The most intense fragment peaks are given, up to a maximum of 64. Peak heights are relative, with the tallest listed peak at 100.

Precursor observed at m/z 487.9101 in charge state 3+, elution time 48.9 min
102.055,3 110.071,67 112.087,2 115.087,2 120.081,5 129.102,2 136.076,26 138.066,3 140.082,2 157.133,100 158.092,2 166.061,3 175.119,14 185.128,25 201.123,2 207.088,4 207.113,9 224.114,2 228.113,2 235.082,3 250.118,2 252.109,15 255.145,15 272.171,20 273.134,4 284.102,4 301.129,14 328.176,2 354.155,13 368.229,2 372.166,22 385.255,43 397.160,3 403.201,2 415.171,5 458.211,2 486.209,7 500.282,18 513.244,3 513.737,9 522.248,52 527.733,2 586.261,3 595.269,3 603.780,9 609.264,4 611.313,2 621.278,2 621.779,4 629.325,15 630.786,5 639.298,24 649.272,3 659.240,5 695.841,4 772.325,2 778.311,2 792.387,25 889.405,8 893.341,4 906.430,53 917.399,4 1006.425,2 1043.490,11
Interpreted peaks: [(102.055, "imm(E)"), (110.071, "imm(H)"), (112.087, "imm(R-NH3)"), (136.076, "imm(Y)"), (157.133, "a2+"), (158.092, "y1-NH3+"), (175.119, "y1+"), (185.128, "b2+"), (224.114, "int. HN-CO"), (252.109, "int. HN"), (255.145, "y2-NH3+"), (272.171, "y2+"), (273.134, "int. YH-CO"), (301.129, "int. YH"), (368.229, "y3-NH3+"), (372.166, "int. AYH"), (385.255, "y3+"), (415.171, "int. YHN"), (486.209, "int. AYHN"), (500.282, "y4+"), (513.244, "y8-H2O++"), (513.737, "y8-NH3++"), (522.248, "y8++"), (595.269, "y9-NH3++"), (603.780, "y9++"), (611.313, "y5-H2O+"), (629.325, "y5+"), (630.786, "y10-NH3++"), (639.298, "y10++"), (695.841, "y11++"), (792.387, "y6+"), (889.405, "y7-NH3+"), (906.430, "y7+"), (1043.490, "y8+")]
Leading candidate: ALAYHNYEDLPR
Confidence: high
Mods: none
Chemical formula: C66H96N18O20
Calculated mass: 1460.7048 Da
Species: Homo sapiens

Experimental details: In terms of species, the sample is from Homo sapiens. Fragmented by HCD.